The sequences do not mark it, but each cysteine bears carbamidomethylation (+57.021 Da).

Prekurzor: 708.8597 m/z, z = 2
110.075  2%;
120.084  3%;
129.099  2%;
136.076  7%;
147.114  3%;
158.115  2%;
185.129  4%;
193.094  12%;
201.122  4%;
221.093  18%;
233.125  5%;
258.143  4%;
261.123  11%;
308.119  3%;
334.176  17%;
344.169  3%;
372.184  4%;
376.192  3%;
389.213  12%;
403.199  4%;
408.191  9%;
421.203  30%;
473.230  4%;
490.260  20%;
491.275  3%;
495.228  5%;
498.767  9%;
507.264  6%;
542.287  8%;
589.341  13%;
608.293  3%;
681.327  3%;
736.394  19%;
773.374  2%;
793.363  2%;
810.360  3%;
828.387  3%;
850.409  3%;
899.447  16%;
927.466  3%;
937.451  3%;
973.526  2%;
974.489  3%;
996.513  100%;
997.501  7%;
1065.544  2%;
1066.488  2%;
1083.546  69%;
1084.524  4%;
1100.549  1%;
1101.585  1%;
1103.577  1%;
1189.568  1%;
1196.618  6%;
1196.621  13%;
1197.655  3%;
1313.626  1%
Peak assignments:
* 996.513 = y8
* 1083.546 = y9
* 421.203 = b4
* 490.260 = y4
* 736.394 = y6
* 221.093 = b2
* 334.176 = b3
* 899.447 = y7
* 589.341 = y5
* 1196.621 = y10
* 389.213 = y3
* 193.094 = a2
* 261.123 = internal-PY
* 498.767 = y8²⁺
* 408.191 = internal-PYF
* 542.287 = y9²⁺
* 136.076 = imm Y
* 258.143 = y2-NH3
* 403.199 = b4-H2O
* 473.230 = y4-NH3
* 372.184 = y3-NH3
* 201.122 = internal-IS
* 681.327 = b6
* 147.114 = y1
* 828.387 = b7
* 927.466 = b8
* 1065.544 = y9-H2O
Matches:
1. GYISPYFVTNQK (firm, 99%)
Formula: C67H97N15O19
Mass error: -2.6 ppm
Share of listed intensity explained: 82%
Bond coverage: 9 of 11

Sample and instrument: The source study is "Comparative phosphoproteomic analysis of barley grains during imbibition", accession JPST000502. Sample conditions: organism: Hordeum vulgare; strain: Golden Promise; material: embryo; extract: phosphopeptide enrichment (HAMMOC, titania). Proteolysis was carried out with trypsin. Recorded on TripleTOF 5600.